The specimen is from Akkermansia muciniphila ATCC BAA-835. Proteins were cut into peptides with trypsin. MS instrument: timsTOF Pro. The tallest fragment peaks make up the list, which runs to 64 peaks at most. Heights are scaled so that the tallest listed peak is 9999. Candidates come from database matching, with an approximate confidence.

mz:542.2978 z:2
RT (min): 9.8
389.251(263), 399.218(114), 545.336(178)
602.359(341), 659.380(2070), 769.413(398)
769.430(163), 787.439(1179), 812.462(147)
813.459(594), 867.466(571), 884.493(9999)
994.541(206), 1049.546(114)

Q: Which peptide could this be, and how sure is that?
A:
#1 AQPQGGGVTLR (prob. 99%)

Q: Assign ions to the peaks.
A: 389.251 (y3); 545.336 (y5); 602.359 (y6); 659.380 (y7); 787.439 (y8); 884.493 (y9); 769.430 (y8-H2O); 867.466 (y9-NH3); 994.541 (y10-H2O)